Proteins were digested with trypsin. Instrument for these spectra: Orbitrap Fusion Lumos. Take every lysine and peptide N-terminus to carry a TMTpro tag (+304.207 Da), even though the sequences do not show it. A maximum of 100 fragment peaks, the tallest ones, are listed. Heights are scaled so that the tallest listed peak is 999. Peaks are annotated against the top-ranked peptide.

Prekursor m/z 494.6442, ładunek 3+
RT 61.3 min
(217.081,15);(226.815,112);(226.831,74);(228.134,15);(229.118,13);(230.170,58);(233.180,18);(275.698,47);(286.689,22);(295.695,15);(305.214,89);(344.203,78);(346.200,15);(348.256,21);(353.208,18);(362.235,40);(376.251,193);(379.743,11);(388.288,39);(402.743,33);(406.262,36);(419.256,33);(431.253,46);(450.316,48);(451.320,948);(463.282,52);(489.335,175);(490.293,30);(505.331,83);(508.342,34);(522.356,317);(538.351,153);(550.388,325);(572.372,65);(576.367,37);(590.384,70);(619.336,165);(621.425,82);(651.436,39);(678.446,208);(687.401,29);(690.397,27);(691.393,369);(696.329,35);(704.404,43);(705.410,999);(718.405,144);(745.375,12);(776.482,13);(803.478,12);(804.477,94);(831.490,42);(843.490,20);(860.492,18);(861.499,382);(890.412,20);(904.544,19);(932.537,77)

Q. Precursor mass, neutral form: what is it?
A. It is 1480.911 Da, since (m/z − 1.00728) × 3 gives that value.

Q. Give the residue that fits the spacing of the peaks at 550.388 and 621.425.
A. Gap of 71.037 observed, consistent with residue mass 71.037 for alanine (A).

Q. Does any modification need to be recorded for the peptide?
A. Modifications to report: none.

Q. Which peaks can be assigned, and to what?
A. 217.081 [int. TD] | 228.134 [int. VGA] | 275.698 [y2++] | 305.214 [whole tag] | 348.256 [a1] | 376.251 [b1] | 451.320 [y1] | 489.335 [b2] | 550.388 [y2] | 572.372 [b3-H2O] | 590.384 [b3] | 621.425 [y3] | 678.446 [y4] | 687.401 [b4-H2O] | 705.410 [b4] | 776.482 [a5] | 804.477 [b5] | 843.490 [b6-H2O] | 861.499 [b6] | 904.544 [a7] | 932.537 [b7]

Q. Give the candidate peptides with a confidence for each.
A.
#1 ALTDVGAVK | confident, 99%

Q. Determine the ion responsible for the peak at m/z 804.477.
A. m/z 804.477 is identified as b5, representing the first 5 residues (ALTDV), charge 1+.

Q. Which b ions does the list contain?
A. b1, b2, b3, b4, b5, b6 and b7.

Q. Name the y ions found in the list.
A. y1, y2, y3 and y4.

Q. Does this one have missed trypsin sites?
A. Zero.